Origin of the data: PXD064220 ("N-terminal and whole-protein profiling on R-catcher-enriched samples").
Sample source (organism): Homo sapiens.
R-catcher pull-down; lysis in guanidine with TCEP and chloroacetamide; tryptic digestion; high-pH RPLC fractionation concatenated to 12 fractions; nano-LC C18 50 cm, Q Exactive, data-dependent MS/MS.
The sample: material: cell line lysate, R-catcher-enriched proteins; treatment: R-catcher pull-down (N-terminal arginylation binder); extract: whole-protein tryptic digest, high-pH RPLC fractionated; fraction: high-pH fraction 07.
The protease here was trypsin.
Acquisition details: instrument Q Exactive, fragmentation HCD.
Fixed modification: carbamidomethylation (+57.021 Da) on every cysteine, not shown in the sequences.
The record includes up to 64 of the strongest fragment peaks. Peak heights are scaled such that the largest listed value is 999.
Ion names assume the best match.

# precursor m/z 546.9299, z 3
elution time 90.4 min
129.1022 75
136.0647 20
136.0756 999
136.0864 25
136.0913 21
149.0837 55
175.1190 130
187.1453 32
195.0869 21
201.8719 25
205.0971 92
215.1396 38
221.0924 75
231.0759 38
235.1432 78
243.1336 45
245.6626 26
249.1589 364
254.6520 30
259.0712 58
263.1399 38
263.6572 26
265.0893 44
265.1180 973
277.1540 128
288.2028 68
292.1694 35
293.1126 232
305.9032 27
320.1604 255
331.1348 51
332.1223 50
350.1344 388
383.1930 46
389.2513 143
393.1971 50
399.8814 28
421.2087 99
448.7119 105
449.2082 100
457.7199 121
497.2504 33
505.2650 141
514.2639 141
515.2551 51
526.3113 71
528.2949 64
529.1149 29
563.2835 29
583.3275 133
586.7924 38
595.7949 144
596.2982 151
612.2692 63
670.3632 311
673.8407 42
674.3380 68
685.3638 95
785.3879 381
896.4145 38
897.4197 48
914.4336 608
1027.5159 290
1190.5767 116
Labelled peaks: nothing assigned
Interpretation: unassigned
Precursor neutral mass: 1637.768 Da